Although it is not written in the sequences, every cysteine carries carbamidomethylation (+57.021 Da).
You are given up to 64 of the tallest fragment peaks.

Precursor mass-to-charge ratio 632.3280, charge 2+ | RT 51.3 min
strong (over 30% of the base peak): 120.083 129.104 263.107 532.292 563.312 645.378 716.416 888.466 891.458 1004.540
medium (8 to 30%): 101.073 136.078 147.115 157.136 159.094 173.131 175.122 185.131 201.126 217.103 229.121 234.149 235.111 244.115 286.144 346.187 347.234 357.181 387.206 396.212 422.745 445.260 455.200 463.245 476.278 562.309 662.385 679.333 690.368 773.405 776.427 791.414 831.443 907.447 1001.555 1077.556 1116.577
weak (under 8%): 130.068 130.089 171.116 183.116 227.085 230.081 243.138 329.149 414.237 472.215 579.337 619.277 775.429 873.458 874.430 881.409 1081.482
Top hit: WGLDLTDTTNK
Probability: 0.90
Runners-up: none
Modifications: none
Error: +21.5 ppm
Organism: Brochothrix thermosphacta
Precursor neutral mass: 1262.641 Da
Labelled peaks: y1 (147.12), y6 (679.33), y8 (907.45), y10 (1077.56), b2 (244.12), b4 (472.22), y1-H2O (129.10), y1-NH3 (130.09), imm. W (159.09)
Probable co-eluting peptide: KYGNVQTVIDNVSELSK [z=3] - y2 (234.15), y3 (347.23), y4 (476.28), b5 (562.31), y5 (563.31), b6 (690.37), y7 (776.43), b7 (791.41), y9 (1004.54)

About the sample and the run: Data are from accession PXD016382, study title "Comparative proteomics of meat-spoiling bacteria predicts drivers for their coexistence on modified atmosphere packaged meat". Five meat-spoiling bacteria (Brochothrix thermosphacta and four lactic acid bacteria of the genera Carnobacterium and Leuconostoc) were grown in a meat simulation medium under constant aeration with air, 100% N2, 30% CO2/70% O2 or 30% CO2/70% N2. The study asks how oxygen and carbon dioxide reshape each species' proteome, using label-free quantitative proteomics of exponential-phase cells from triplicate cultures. Recorded for this sample: material: bacterial cells; medium: meat simulation medium; time: exponential growth phase. The protease used was trypsin. MS2 spectra: HCD, acquired on Q Exactive HF-X.